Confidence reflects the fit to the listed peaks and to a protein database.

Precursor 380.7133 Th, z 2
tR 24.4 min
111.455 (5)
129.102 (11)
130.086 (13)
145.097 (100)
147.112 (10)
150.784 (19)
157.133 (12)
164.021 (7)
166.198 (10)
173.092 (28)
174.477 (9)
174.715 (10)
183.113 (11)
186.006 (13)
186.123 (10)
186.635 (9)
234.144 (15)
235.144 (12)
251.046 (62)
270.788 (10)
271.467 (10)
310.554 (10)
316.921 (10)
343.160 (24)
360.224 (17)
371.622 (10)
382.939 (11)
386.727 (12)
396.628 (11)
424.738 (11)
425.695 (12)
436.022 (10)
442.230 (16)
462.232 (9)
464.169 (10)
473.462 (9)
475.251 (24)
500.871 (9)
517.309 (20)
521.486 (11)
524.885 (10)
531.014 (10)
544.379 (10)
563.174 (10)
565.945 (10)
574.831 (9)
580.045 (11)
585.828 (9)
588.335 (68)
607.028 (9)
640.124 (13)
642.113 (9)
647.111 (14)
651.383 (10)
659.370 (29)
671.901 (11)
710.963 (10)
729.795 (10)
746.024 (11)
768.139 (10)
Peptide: TAIDNVK
Confidence: 0.99
PTMs: none; Calculated mass: 759.4127 Da; Bond coverage: 5 of 6; From protein: FAS1 domain-containing protein (CHLRE_09g394200v5, A0A2K3DDA0); Order not fixed by the main ion series: N5-V6
Peaks accounted for:
a2: 145.097
y5: 588.335
y6: 659.370
b2: 173.092
IDN internal: 343.160
y4: 475.251
y3: 360.224
IDNV internal: 442.230
y1-NH3: 130.086
y1-H2O: 129.102
y1: 147.112

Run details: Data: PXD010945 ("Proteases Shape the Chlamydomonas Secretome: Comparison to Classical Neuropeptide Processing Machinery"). Biological source: Chlamydomonas reinhardtii. Sample details: material: soluble secretome of mating gametes; extract: SDS-PAGE gel slice, tryptic digest. The protease used was trypsin. Analysis was carried out on Orbitrap Fusion.